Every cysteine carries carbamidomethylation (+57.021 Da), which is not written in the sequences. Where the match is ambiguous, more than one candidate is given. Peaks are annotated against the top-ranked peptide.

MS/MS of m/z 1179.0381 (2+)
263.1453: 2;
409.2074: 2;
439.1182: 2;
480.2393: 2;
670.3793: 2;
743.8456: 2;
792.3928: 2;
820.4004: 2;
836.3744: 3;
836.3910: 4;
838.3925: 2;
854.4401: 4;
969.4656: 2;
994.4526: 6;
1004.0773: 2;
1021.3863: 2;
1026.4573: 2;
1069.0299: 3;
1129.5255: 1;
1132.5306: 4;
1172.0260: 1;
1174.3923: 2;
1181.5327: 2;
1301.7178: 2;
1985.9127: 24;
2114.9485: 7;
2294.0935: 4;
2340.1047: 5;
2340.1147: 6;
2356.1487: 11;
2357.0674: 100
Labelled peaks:
m/z 409.21: y3 +FDK
m/z 480.24: y4 +A
m/z 854.44: y8
m/z 969.47: y9 +D
m/z 1132.53: y10 +Y
m/z 1985.91: y17
m/z 2114.95: y18 +E
m/z 836.37: b7
m/z 2357.07: precursor
Peptide call: ELEPFGYEM(ox)LYDGGLFAFDK
Confidence: very likely, 90%
Precursor mass error: +0.3 ppm
Backbone bonds with an ion: 8 of 19
Protein: Uncharacterized protein (A0A6M4B9V7)
Residues: 39-58
Observed mass: 2356.062 Da
Order taken from the database: E1-L2, P4-Y7, E8-L10, G13-F16, F18-K20

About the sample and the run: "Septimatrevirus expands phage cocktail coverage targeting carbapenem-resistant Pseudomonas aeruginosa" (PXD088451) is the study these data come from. Septimatrevirus and Pbunavirus phages were isolated and characterized for host range against carbapenem-resistant Pseudomonas aeruginosa, cytotoxicity and cocktail stability. Proteomics was used to characterize a purified phage preparation (virion proteins); a single run is deposited. Proteins extracted in SDT buffer at 95°C, FASP digestion with trypsin, peptides extracted with formic acid/acetonitrile into PEG-preloaded vials; nanoLC (RSLC, 2-column, 108 min) DDA on timsTOF HT. Digestion: trypsin. Recorded on timsTOF HT.